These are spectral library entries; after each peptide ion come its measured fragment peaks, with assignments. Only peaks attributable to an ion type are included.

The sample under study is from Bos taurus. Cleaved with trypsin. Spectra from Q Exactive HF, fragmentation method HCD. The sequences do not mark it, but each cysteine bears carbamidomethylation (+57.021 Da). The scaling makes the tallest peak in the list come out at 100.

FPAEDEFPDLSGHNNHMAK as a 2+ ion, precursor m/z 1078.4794
```
110.071(7) immonium H
120.080(8) immonium F
129.101(5) y1-18
147.112(5) y1
169.096(10) int PA
217.134(20) a2
218.150(5) y2
245.078(6) int ED
245.128(19) b2
298.140(20) int PAE
316.164(14) b3
349.188(7) y3
413.166(31) int PAED
417.211(5) a4
445.211(13) b4
486.250(7) y4
542.208(20) int PAEDE
560.233(21) b5
600.291(7) y5
660.803(4) y12^2
671.264(9) b6-18
689.275(35) b6
714.332(13) y6
734.338(8) y13^2
790.347(6) y14-17^2
808.351(22) a7
836.344(17) b7
851.393(6) y7
856.370(4) y15^2
904.400(9) b16^2
908.411(12) y8
956.413(7) y17^2
995.444(23) y9
1004.940(18) y18^2
1048.438(8) b9
1069.470(7) prec-18^2
1069.978(12) prec-17^2
1091.500(6) y10-17
1108.532(23) y10
1223.561(7) y11
1224.559(7) y11 iso1
1302.592(10) y12-18
1303.589(19) y12-17
1320.608(100) y12
1450.628(5) y13-17
1467.677(19) y13
1596.705(8) y14
1711.752(11) y15
1840.802(4) y16
1911.841(10) y17
```
P(correct): 99%

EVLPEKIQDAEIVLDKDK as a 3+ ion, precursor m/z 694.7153
```
129.102(39) y1-18
130.085(10) y1-17
147.113(24) y1
201.123(100) a2
211.107(19) b2-18
229.118(78) b2
244.131(12) y2-18
262.141(10) y2
342.200(8) b3
355.199(21) int PEK
390.234(20) y3
468.281(20) int LPEK
505.262(23) y4
580.985(11) y15^3
618.344(40) y5
685.374(9) y12-17^2
711.365(13) int PEKIQD
717.413(47) y6
757.920(12) y13^2
822.434(8) y14^2
830.498(17) y7
862.462(11) y15-17^2
870.974(62) y15^2
927.523(15) y16^2
959.524(16) y8
1030.577(12) y9
1145.597(15) y10
1273.661(17) y11
1386.737(12) y12
```
P(correct): 99%

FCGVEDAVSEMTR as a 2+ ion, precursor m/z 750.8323
```
120.081(47) immonium F
175.121(22) y1
280.112(13) a2
308.106(38) b2
317.128(13) int CGV
344.145(12) int VED
365.128(39) b3
407.206(11) y3
536.251(6) y4
623.280(39) y5
722.348(26) y6
793.384(42) y7
908.412(48) y8
1019.450(9) y9-18
1037.455(83) y9
1136.518(16) y10
1175.539(6) y11-18
1193.546(100) y11
```
P(correct): 90%

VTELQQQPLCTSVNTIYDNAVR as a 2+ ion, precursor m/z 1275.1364
```
175.119(13) y1
183.112(5) b2-18
201.124(6) b2
226.120(10) int QP
230.078(3) int DN
242.151(6) int LQ
257.125(13) int QQ
274.187(3) y2
312.157(12) b3-18
330.164(9) b3
344.183(3) int TEL
370.207(4) int LQQ
385.184(6) int QQQ
415.256(3) a4
443.251(8) b4
459.264(17) y4
554.284(4) b5-17
571.311(11) b5
574.290(7) y5
681.351(7) b6-18
682.337(3) b6-17
699.370(11) b6
737.355(17) y6
809.415(4) b7-18
810.392(6) b7-17
827.423(12) b7
850.448(2) y7
917.460(4) y16-17^2
951.485(6) y8
980.975(3) y17-18^2
1065.528(16) y9
1164.594(5) y10
1251.633(14) y11
1352.680(15) y12
1512.718(20) y13
1705.826(6) y15-17
1722.852(100) y15
1833.882(6) y16-17
1850.926(11) y16
1978.954(5) y17
```
P(correct): 99%

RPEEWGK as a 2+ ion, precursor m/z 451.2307
```
112.086(20) immonium R-17
129.102(100) y1-18
130.086(44) y1-17
147.113(72) y1
159.092(36) immonium W
186.125(23) y2-18
187.108(14) y2-17
204.134(69) y2
237.137(14) b2-17
356.146(7) int PEE
383.205(13) b3
390.211(23) y3
442.229(23) prec-18^2
442.717(20) prec-17^2
484.250(29) a4
512.244(75) b4
670.330(25) a5
698.318(27) b5
745.345(21) y6
755.347(52) b6
```
P(correct): 99%